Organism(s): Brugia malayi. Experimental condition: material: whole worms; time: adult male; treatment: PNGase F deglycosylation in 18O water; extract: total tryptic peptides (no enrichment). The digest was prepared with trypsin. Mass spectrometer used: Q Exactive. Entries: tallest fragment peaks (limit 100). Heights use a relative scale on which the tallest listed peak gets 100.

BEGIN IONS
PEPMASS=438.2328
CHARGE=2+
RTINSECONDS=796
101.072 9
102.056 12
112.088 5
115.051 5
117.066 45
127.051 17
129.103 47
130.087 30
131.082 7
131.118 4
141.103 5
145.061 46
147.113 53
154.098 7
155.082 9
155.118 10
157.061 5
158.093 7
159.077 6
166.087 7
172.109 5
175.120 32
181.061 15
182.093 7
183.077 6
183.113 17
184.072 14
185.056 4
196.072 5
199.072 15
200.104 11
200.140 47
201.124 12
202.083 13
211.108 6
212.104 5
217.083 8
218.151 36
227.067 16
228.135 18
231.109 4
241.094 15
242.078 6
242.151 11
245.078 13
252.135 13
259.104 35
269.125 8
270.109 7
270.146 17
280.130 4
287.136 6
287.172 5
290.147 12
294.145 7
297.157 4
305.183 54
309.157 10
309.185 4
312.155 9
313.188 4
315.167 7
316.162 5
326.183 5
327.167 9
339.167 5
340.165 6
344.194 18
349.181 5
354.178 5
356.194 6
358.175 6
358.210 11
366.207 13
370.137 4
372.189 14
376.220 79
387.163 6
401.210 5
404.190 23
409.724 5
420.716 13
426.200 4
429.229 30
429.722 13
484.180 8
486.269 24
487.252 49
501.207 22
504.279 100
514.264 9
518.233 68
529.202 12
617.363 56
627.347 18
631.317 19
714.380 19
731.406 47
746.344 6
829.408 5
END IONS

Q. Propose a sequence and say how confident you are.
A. GSNIQASAK
Confidence in the match: 0.99
Could also be: none close

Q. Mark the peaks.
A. y5 504.279, y4 376.220, y6 617.363, y3 305.183, y1 147.113, y5-NH3 487.252, y7 731.406, y1-H2O 129.103, y2-H2O 200.140, b2 145.061, a2 117.066, y2 218.151, b3 259.104, p-H2O^2 429.229, y1-NH3 130.087, y5-H2O 486.269, y7-NH3 714.380, a4 344.194, internal NI 228.135, b2-H2O 127.051, b3-H2O 241.094, b4 372.189, internal SN-H2O 184.072, internal SN 202.083, y7^2 366.207, p-NH3^2 429.722, y2-NH3 201.124, internal QA 200.104, internal IQ 242.151, y4-H2O 358.210, imm. Q 101.072, internal QAS-H2O 269.125, internal SNI 315.167, internal AS-CO 131.082, internal AS 159.077, internal NIQ 356.194, internal QASA 358.175, b3-NH3 242.078, internal QAS 287.136, y8-NH3^2 401.210, internal QA-CO 172.109, b4-H2O 354.178, y8^2 409.724, y3-H2O 287.172, internal IQA 313.188, y6^2 309.185, internal SNI-H2O 297.157, a3 231.109

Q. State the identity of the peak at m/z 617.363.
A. m/z 617.363 is y6: the last 6 residues (IQASAK), charge 1+.

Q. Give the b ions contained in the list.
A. b2, b3 and b4.